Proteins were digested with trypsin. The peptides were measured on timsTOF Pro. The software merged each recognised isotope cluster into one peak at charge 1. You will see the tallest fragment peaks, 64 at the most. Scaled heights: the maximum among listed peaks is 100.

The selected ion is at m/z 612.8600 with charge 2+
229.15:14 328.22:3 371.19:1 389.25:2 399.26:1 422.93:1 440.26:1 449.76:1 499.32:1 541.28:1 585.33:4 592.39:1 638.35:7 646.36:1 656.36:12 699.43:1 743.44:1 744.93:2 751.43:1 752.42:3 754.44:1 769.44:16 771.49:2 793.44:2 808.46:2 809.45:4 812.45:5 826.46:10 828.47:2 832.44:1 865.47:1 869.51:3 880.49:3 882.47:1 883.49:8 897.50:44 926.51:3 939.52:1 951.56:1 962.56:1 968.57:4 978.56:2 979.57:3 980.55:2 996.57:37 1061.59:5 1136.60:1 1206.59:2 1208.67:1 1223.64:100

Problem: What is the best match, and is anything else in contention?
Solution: ELQK[+86.0368]AIGAVPL - 0.90

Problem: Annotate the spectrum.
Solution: 229.15 y2, 328.22 y3, 399.26 y4, 371.19 b3, 585.33 b4, 656.36 b5, 769.44 b6, 826.46 b7, 897.50 b8, 996.57 b9, 638.35 b5-18, 751.43 b6-18, 752.42 b6-17, 808.46 b7-18, 978.56 b9-18, 869.51 a8, 968.57 a9